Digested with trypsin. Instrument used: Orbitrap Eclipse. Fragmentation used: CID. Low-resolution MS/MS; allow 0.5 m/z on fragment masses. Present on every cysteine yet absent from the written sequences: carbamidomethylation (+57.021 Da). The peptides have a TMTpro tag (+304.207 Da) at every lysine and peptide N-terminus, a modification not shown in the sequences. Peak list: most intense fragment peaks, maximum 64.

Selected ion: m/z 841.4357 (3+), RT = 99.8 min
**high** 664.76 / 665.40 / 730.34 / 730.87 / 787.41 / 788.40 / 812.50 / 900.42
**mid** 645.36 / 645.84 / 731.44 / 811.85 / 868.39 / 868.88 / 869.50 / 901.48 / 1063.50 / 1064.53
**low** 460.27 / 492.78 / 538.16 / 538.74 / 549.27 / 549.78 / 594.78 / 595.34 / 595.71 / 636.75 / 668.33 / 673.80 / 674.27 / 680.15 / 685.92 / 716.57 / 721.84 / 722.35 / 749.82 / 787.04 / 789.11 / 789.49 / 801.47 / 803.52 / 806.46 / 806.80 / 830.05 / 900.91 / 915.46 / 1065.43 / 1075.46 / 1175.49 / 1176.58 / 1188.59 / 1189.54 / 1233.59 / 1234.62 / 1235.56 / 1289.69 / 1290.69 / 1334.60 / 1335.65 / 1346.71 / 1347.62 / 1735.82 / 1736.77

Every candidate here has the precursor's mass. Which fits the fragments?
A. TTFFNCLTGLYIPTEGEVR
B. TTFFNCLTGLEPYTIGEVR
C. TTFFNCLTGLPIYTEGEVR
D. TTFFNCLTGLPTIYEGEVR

Choice A, TTFFNCLTGLYIPTEGEVR. Looking at matched b and y ions, we get 15 for A, 13 for B, 12 for C and 12 for D.

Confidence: 0.99
Fragment annotation: y7 = 787.41 | b10^2 = 730.87 | b9-H2O^2 = 664.76 | y7 M+1 = 788.40 | y8 = 900.42 | b11^2 = 811.85 | y9 = 1063.50 | y9 M+1 = 1064.53 | b12^2 = 868.88 | b8^2 = 645.36 | b9^2 = 674.27 | b6^2 = 538.16 | b7 = 1188.59 | b8 = 1289.69 | y11 = 1233.59 | b7 M+1 = 1189.54 | b5 = 915.46 | b4 = 801.47 | y4 = 460.27 | y10 = 1176.58 | b12 M+1 = 1736.77 | b8 M+1 = 1290.69 | b6 = 1075.46 | b9 = 1346.71 | b12 = 1735.82 | y12 = 1334.60